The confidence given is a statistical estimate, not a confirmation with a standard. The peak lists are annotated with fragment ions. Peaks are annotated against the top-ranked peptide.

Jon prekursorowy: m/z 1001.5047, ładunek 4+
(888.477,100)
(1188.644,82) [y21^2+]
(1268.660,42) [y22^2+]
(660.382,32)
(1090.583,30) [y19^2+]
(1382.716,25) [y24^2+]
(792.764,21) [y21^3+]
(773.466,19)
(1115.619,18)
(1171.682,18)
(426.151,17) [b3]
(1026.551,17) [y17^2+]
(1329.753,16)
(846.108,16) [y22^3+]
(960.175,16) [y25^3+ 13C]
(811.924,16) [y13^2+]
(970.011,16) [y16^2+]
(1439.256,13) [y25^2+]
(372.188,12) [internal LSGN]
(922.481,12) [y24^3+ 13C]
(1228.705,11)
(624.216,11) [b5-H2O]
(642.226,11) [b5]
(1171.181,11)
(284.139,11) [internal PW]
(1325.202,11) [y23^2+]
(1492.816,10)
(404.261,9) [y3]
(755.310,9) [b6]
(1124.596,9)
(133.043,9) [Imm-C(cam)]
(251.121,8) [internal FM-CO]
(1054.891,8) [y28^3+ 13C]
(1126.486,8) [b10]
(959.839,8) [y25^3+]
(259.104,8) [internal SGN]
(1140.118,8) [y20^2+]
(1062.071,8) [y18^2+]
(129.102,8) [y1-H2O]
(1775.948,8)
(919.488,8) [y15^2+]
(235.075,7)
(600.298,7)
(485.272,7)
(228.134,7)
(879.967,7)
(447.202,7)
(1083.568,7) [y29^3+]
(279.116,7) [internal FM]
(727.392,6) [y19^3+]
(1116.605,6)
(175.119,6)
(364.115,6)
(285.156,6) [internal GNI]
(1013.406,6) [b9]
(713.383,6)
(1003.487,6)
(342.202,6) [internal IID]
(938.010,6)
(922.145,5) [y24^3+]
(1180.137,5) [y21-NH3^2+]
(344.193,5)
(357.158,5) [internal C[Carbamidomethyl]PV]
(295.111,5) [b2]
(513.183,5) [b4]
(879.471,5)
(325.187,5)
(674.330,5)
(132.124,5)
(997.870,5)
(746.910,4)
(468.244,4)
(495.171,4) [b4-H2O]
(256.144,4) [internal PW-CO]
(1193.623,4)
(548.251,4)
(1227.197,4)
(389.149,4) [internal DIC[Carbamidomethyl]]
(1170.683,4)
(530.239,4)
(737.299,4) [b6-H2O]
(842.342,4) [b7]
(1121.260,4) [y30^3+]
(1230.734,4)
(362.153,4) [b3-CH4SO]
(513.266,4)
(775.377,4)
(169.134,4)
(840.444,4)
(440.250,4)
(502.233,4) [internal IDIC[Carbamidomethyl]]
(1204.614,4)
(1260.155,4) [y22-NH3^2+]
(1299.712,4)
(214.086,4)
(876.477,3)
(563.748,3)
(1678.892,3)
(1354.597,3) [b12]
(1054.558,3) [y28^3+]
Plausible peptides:
- M[Oxidation]FMSELSGNIIDIC[Carbamidomethyl]PVGALTSKPYAFTARPWETRK, probability 80%
- MFM[Oxidation]SELSGNIIDIC[Carbamidomethyl]PVGALTSKPYAFTARPWETRK, probability 15%
The fragments leave the site open.
Taxon: Homo sapiens
Likely co-fragmented peptide: GAVPWYTINLDLPPYKR, charge 2, m/z 1002.04; its peaks: y1 at 175.119 | b3 at 228.134 | b4 at 325.187 | y5 at 660.382 | b6 at 674.330 | y6 at 773.466 | b7 at 775.377 | y9 at 1115.619 | y10 at 1228.705 | y11 at 1329.753 | y12 at 1492.816 | y13 at 1678.892 | y14 at 1775.948

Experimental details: Species sampled: Homo sapiens. Conditions of this sample: material: right atrium biopsy; clinical group: mitral valve regurgitation; fraction: 6. Enzyme: trypsin. Instrument: Q Exactive; fragmentation: HCD.